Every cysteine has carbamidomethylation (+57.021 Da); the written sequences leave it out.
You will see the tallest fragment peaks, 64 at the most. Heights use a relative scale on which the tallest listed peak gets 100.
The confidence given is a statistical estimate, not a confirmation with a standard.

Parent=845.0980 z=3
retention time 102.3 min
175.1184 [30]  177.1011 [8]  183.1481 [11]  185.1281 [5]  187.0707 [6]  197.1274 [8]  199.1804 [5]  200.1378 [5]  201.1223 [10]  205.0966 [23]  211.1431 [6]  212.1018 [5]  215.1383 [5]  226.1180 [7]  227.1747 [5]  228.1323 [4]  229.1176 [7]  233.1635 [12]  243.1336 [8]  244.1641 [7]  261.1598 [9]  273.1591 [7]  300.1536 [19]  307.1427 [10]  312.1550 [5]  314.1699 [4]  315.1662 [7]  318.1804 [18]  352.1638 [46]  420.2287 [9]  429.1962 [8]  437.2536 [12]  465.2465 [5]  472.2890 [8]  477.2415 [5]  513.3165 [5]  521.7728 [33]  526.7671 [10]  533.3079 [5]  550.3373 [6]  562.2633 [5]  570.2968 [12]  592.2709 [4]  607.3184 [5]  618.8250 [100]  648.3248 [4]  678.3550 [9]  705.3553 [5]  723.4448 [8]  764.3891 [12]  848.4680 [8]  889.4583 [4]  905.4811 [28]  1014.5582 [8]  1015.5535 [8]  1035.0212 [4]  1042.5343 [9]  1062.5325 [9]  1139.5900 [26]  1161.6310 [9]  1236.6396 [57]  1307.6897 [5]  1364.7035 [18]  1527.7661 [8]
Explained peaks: 175.1184 -> y1 +R | 607.3184 -> y5 | 678.3550 -> y6 +A | 848.4680 -> y8 +GI | 905.4811 -> y9 +G | 1042.5343 -> y10 +H | 521.7728 -> y10++ | 1139.5900 -> y11 +P | 570.2968 -> y11++ | 1236.6396 -> y12 +P | 618.8250 -> y12++ | 1307.6897 -> y13 +A | 1364.7035 -> y14 +G | 1527.7661 -> y15 +Y | 1035.0212 -> y20++ | 205.0966 -> b2 +FG | 352.1638 -> b3 +F | 465.2465 -> b4 +L | 764.3891 -> b7 +LDA | 177.1011 -> a2 | 437.2536 -> a4 | 185.1281 -> int AL | 187.0707 -> int DA | 199.1804 -> int LL-CO | 215.1383 -> int LE-CO | 226.1180 -> int GAP | 227.1747 -> int LL | 228.1323 -> int GGI | 229.1176 -> int LD | 233.1635 -> int FL-CO | 243.1336 -> int LE | 261.1598 -> int FL | 300.1536 -> int LDA | 314.1699 -> int ALE | 318.1804 -> int GFL | 429.1962 -> int DALE
Match: FGFLLDALEYGAPPHGGIAFGLDR
Conf.: 0.99
Mods: none
Calculated mass: 2532.2801 Da
Intensity explained: 75%
Observed mass: 2532.272 Da
Further peaks fit a co-eluting peptide: SLNLTFPVLIDSWGK [z=2] - 201.1223 -> b2 | 315.1662 -> b3 | 477.2415 -> y4 | 592.2709 -> y5 | 705.3553 -> y6 | 1014.5582 -> y9 | 1161.6310 -> y10

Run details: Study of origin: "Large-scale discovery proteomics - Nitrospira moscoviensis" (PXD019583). Origin (species): Nitrospira moscoviensis. Conditions of this sample: run type: fraction series; strain: M-1; genome: NZ_CP011801.1; material: cells; medium: NOB mineral salts medium with nitrite; setting: membrane bioreactor, steady state; extract: soluble protein fraction, high pH reversed-phase fractionated; fraction: high pH fraction 8. The protease used was trypsin. Instrument for these spectra: Q Exactive.